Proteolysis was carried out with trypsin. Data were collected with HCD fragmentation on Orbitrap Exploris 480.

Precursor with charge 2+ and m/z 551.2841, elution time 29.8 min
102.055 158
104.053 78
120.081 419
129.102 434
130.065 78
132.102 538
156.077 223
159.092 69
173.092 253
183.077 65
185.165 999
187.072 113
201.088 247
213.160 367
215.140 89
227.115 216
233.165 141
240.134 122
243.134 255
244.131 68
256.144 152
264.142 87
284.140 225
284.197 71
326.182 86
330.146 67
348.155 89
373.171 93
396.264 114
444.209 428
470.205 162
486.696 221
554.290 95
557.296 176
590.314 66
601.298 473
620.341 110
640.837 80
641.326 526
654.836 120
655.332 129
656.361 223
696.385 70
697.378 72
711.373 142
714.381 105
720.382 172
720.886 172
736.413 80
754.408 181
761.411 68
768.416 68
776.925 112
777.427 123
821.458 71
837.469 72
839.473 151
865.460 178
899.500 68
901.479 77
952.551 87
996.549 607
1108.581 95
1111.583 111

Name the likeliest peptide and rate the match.
1. EAFLSDIVAH, firm

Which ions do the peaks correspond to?
a1	102.055
immonium F	120.081
y1	156.077
a2	173.092
b2-18	183.077
b2	201.088
y2	227.115
int IVA	284.197
y3	326.182
b3-18	330.146
b3	348.155
y5	554.290
y6	641.326
y7	754.408
y8	901.479

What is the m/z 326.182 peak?
The signal at m/z 326.182 corresponds to y3, namely the last 3 residues (VAH), charge 1+.